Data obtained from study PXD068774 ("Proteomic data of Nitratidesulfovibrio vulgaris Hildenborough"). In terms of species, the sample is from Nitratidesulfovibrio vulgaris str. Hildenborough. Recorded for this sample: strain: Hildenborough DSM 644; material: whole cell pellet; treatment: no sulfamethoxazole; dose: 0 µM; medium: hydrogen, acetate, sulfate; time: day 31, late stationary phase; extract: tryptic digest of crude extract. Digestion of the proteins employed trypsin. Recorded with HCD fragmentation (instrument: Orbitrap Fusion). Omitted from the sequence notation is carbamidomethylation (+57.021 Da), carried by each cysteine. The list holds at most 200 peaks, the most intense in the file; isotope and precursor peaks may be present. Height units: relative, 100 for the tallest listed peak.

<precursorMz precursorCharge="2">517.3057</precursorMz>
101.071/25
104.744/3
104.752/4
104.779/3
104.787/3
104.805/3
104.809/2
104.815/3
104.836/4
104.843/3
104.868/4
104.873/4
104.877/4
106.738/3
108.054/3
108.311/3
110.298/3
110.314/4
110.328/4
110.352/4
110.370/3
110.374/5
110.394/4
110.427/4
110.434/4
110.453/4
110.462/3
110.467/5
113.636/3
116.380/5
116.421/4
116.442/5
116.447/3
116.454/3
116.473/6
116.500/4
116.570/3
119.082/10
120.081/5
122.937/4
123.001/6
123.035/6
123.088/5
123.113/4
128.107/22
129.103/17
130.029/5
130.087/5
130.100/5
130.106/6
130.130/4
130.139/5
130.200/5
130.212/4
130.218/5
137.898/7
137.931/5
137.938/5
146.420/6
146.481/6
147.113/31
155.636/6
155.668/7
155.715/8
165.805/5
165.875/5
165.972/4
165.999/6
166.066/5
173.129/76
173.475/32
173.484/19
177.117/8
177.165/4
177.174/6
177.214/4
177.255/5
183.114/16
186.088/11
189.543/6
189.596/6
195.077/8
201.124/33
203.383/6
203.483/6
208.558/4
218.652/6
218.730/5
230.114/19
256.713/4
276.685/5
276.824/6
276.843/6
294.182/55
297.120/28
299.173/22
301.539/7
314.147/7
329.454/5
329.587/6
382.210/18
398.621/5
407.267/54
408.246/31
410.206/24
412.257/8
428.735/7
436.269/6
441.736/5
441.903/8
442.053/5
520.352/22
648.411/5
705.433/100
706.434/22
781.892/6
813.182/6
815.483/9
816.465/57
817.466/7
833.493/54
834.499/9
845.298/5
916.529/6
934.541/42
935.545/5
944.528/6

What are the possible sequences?
VTQGQILFK
P(correct): 0.99
Other possibilities: none

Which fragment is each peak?
y1 = 147.11, y2 = 294.18, y3 = 407.27, y4 = 520.35, y5 = 648.41, y6 = 705.43, y7 = 833.49, y8 = 934.54, b2 = 201.12, y1-H2O = 129.10, y1-NH3 = 130.09, y7-NH3 = 816.47, y8-H2O = 916.53, b2-H2O = 183.11, a2 = 173.13, int. QG = 186.09, int. TQ = 230.11, int. GQI = 299.17, int. QGQ = 314.15, int. GQIL = 412.26, imm. Q = 101.07, imm. F = 120.08, y6+i = 706.43, y7-NH3+i = 817.47, y7+i = 834.50, y8+i = 935.55

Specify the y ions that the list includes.
y1, y2, y3, y4, y5, y6, y7 and y8.

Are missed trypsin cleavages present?
Missed cleavages: none.

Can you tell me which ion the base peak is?
m/z 705.433 is labelled y6, which refers to the last 6 residues (GQILFK), charge 1+.

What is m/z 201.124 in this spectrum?
The peak at m/z 201.124 belongs to b2, i.e. the first 2 residues (VT), charge 1+.